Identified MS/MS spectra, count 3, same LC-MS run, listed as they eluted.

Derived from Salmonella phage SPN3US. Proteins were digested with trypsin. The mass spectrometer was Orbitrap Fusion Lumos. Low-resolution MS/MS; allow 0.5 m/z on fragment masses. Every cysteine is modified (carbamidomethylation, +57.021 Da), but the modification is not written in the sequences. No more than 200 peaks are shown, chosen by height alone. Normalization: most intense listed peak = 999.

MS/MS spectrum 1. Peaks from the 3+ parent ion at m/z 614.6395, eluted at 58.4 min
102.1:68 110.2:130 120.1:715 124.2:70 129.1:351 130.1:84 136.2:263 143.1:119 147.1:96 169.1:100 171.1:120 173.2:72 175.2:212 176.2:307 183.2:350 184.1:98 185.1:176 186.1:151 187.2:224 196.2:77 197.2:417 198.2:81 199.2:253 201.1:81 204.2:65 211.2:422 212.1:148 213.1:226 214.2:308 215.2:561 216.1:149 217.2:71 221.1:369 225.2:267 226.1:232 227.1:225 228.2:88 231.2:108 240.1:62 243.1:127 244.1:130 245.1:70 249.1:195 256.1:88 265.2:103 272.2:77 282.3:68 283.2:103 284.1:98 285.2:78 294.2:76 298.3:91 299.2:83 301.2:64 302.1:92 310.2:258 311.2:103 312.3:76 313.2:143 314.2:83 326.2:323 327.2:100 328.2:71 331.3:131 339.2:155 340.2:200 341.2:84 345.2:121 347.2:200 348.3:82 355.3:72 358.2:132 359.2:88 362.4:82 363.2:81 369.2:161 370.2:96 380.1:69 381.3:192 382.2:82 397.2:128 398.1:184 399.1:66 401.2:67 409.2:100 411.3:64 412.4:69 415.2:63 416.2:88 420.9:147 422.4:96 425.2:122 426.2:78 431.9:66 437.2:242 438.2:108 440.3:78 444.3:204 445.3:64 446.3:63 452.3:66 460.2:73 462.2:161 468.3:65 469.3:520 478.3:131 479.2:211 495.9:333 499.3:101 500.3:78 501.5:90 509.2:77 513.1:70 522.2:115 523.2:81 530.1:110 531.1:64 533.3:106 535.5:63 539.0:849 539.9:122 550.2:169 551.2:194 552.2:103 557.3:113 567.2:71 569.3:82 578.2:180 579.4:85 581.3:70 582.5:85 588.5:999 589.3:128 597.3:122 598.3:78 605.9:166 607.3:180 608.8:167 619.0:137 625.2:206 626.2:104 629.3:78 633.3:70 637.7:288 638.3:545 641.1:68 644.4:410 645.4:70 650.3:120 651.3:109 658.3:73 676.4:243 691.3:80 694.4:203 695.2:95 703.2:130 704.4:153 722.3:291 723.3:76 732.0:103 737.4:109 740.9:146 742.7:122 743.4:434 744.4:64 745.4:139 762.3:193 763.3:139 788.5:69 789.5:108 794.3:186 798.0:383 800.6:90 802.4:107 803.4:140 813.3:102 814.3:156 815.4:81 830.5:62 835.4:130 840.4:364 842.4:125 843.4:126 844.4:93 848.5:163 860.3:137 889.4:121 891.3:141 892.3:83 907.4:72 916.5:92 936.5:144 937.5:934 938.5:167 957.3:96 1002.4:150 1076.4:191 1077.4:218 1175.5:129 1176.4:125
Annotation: 175.2 = y1 +R, 347.2 = y3 +TA, 462.2 = y4 +D, 625.2 = y5 +Y, 762.3 = y6 +H, 891.3 = y7 +E, 1076.4 = y9 +GQ, 539.0 = y9++, 1175.5 = y10 +V, 588.5 = y10++, 694.4 = y12++ +LV, 495.9 = y13+++ +P, 800.6 = y14++ +D, 243.1 = b2 +Q(+0.98)L, 358.2 = b3 +D, 412.4 = b8++, 102.1 = a1, 215.2 = a2, 110.2 = imm H, 136.2 = imm Y, 626.2 = y5 isotope, 892.3 = y7 isotope
Candidate: Q(+0.98)LDPLVVGQEHYDTAR
Est. probability: 85%

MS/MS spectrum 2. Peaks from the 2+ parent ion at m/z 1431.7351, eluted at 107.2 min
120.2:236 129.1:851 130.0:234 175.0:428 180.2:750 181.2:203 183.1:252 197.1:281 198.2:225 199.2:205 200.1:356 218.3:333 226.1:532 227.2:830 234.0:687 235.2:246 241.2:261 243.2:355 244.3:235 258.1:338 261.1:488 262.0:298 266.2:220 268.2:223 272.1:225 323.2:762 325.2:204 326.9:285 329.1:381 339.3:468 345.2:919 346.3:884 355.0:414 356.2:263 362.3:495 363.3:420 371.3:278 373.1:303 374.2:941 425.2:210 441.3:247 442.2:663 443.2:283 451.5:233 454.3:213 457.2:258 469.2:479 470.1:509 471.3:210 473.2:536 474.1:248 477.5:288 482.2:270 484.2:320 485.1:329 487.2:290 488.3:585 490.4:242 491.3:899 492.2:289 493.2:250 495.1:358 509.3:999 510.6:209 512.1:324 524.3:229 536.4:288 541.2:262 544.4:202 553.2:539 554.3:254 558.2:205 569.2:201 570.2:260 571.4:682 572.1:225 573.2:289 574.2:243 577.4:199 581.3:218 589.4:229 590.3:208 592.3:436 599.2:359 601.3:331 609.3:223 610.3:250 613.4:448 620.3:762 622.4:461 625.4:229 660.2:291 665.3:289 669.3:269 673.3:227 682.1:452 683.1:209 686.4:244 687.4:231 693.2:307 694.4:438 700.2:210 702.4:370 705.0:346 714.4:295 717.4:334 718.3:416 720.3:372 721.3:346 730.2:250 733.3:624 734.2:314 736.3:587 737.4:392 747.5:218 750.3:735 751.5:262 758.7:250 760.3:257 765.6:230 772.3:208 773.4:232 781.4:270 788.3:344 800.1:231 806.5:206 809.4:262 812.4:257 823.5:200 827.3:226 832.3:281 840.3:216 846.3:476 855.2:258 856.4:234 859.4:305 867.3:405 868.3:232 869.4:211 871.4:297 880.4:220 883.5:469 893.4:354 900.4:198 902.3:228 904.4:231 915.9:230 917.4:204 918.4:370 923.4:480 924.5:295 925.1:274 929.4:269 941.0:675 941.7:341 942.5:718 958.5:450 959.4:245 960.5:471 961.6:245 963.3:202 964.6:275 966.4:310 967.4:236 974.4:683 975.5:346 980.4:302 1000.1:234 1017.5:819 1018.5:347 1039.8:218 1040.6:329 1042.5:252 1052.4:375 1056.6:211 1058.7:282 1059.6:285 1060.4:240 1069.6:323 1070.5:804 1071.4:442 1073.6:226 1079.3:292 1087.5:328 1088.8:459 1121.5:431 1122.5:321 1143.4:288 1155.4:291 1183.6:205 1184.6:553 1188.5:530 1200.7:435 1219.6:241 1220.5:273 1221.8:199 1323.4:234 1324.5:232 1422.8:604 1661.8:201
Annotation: 234.0 = y2 +SK, 362.3 = y3 +Q, 491.3 = y4 +E, 620.3 = y5 +E, 733.3 = y6 +L, 846.3 = y7 +L, 917.4 = y8 +A, 974.4 = y9 +G, 1121.5 = y10 +F, 1661.8 = y15, 226.1 = b2 +QP, 487.2 = b4 +NF, 717.4 = b6 +TE, 958.5 = b8 +KL, 1087.5 = b9 +E, 469.2 = b4-H2O, 470.1 = b4-NH3, 570.2 = b5-H2O, 700.2 = b6-NH3, 827.3 = b7-H2O, 1183.6 = b10-NH3, 1059.6 = a9, 120.2 = imm F, 471.3 = b4-NH3 isotope, 492.2 = y4 isotope, 734.2 = y6 isotope, 959.4 = b8 isotope, 975.5 = y9 isotope, 1122.5 = y10 isotope
Candidate: QPNFTEKLELPQLSDFGALLEEQSK at M+1
Est. probability: 98%

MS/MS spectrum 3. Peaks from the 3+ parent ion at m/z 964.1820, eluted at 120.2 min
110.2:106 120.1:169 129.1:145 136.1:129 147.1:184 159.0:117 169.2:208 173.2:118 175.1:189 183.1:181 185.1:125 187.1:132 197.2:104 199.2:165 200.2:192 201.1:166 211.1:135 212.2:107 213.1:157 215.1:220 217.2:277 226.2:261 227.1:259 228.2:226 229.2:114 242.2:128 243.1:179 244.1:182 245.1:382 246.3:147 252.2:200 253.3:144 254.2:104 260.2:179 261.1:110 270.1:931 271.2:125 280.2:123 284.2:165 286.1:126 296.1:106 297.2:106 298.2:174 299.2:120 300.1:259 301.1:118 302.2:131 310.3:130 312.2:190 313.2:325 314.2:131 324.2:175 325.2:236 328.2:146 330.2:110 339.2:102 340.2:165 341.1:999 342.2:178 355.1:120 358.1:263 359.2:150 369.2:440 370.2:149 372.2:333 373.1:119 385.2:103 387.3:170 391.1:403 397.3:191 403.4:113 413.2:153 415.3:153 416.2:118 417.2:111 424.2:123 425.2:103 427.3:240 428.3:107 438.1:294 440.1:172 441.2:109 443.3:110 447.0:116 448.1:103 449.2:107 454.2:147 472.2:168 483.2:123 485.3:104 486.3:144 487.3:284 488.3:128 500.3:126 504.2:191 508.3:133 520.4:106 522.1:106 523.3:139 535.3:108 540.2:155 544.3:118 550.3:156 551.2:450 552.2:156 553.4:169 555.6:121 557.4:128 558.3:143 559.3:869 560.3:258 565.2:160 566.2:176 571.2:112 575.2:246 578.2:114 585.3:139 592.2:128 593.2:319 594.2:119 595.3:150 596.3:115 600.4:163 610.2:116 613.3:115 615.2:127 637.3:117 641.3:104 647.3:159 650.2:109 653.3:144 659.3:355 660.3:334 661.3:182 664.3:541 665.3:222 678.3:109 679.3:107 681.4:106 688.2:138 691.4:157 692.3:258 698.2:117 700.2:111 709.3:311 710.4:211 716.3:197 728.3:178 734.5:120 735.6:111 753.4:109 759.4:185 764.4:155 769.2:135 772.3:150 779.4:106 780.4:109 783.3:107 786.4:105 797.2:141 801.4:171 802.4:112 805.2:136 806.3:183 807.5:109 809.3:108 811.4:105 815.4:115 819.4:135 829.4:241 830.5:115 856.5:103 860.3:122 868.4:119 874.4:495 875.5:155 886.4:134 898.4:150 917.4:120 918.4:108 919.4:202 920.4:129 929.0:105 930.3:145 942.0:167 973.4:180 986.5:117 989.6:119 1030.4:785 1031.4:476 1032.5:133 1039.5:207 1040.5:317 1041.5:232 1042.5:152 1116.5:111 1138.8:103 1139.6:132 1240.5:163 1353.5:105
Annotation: 147.1 = y1 +K, 260.2 = y2 +L, 391.1 = y3 +M, 559.3 = y5 +PA, 660.3 = y6 +T, 759.4 = y7 +V, 874.4 = y8 +D, 973.4 = y9 +V, 1030.4 = y10 +G, 986.5 = y19++, 270.1 = b2 +(+42.01)-LN, 369.2 = b3 +V, 595.3 = b5 +PE, 709.3 = b6 +N, 806.3 = b7 +P, 919.4 = b8 +I, 129.1 = y1-H2O, 856.5 = y8-H2O, 692.3 = b6-NH3, 341.1 = a3, 120.1 = imm F, 370.2 = b3 isotope, 560.3 = y5 isotope, 661.3 = y6 isotope, 807.5 = b7 isotope, 875.5 = y8 isotope, 920.4 = b8 isotope, 1031.4 = y10 isotope
Candidate: (+42.01)-LNVPENPIIPFIEGDGIGVDVTPAMLK
Est. probability: 90%